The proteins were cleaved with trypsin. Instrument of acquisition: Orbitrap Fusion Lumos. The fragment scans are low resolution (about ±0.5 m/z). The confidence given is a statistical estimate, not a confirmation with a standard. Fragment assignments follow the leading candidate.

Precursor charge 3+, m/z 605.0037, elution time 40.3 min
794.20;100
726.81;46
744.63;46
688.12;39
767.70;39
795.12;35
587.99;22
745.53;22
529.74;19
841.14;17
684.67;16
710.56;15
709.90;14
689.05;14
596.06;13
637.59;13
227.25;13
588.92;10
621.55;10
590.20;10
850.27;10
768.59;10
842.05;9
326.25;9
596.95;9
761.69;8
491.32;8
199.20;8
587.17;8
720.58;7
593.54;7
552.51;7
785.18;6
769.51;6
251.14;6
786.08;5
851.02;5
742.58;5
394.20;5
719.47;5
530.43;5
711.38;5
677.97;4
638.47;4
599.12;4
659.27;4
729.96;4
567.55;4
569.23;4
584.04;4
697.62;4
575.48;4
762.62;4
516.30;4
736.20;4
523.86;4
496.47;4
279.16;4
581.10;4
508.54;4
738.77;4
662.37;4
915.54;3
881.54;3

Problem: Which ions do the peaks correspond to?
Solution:
y4: 516.30
y9++: 552.51
y10++: 587.99
y11++: 637.59
y12++: 688.12
y13++: 744.63
y14++: 794.20
y14+++: 529.74
b2: 227.25
b3: 326.25
b7: 710.56
b13++: 677.97
b6-H2O: 621.55
a2: 199.20
b7 M+1: 711.38

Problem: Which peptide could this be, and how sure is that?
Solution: LLVITVATKENDGFHR, probability 99%

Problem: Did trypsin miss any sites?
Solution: 1: after K9.

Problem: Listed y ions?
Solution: y4, y9, y10, y11, y12, y13 and y14.

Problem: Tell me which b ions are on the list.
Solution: b2, b3, b7 and b13.